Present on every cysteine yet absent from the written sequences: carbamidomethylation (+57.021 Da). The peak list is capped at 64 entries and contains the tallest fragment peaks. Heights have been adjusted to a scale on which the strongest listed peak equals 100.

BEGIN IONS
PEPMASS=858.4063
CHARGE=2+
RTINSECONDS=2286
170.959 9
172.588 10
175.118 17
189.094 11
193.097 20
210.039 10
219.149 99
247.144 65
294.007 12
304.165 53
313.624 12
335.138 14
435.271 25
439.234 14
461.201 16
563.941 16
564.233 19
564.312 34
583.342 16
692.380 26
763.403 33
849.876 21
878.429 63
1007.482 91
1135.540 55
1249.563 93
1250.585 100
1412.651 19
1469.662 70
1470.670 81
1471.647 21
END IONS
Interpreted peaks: y1+ (175.118), y3+ (435.271), y4+ (564.312), y5+ (692.380), y6+ (763.403), y7+ (878.429), y8+ (1007.482), y9+ (1135.540), y10+ (1249.563), y11+ (1412.651), y12+ (1469.662), b2+ (247.144), b3+ (304.165), a2+ (219.149), parent-NH3++ (849.876), y12+ isotope (1470.670)
Top candidate: FVGYNQQ[Deamidated]DAQEFLR
Est. probability: 98%
Also possible: n/a
Mods: deamidation on Q7
Chemical formula: C77H110N20O25
Calculated mass: 1714.7951 Da
Error: +1.7 ppm
Intensity explained: 74%
From protein: Ubiquitin carboxyl-terminal hydrolase 2 (USP2, O75604)
Neutral mass: 1714.798 Da
Order not fixed by the main ion series: F1-V2, F12-L13

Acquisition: Taxon: Homo sapiens. A COFRADIC protocol is applied to enrich ubiquitinated peptides from a native human Jurkat cell lysate and map endogenous ubiquitination sites without tagged ubiquitin or remnant antibodies. A single lysate was processed and its COFRADIC fractions were analysed separately by LC-MS/MS. The sample: run type: fraction series; strain: Jurkat; material: cell lysate; extract: ubiquitinated peptides (COFRADIC enrichment); method: Q Exactive. Enzyme used for proteolysis: trypsin. Fragment ions were generated by HCD.